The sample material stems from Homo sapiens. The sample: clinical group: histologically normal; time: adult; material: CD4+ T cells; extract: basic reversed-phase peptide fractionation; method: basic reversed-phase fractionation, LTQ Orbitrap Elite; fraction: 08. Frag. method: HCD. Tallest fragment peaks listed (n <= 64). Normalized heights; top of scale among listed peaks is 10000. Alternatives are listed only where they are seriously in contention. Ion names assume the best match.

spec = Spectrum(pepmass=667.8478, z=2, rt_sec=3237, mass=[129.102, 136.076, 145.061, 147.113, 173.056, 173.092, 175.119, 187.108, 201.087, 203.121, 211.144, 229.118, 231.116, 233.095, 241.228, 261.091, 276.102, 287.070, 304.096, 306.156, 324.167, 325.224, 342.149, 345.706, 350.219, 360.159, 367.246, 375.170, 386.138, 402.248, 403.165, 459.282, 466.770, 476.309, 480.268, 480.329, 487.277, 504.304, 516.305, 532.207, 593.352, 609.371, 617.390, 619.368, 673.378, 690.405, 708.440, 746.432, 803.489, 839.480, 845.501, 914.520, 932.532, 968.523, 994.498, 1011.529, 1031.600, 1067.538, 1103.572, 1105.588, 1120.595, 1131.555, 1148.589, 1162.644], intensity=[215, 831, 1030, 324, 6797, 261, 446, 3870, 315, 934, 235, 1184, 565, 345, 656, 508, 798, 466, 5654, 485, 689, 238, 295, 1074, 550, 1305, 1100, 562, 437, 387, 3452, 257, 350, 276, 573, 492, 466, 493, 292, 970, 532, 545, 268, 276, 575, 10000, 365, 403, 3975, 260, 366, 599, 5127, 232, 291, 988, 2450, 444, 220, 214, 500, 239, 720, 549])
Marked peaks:
ion	m/z
y2 +PA	187.108
y3 +H	324.167
y4 +R	480.268
y5 +L	593.352
y6 +P	690.405
y6²⁺	345.706
y7 +L	803.489
y7²⁺	402.248
y8 +E	932.532
y8²⁺	466.770
y9 +V	1031.600
y9²⁺	516.305
y10 +M	1162.644
b1 +[Carbamyl]-E	173.056
b2 +M	304.096
b3 +V	403.165
b4 +E	532.207
b8	1011.529
b9 +H	1148.589
y3-H2O	306.156
y6-NH3	673.378
y8-H2O	914.520
b8-NH3	994.498
b9-NH3	1131.555
a1	145.061
a2	276.102
a3	375.170
a9	1120.595
internal MV-CO	203.121
internal LP	211.144
internal VE	229.118
internal MV	231.116
internal MVE-H2O	342.149
internal MVE	360.159
internal PLR	367.246
internal LPLR	480.329
internal PLRH	504.304
Putative peptide: [Carbamyl]-EMVELPLRHPA, near certain
Modifications: carbamylation on the N-terminus; Calculated mass: 1333.6813 Da; Matched intensity: 86%; Bond coverage: 9 of 10; From protein: Transitional endoplasmic reticulum ATPase (VCP, P55072); Taxon: Homo sapiens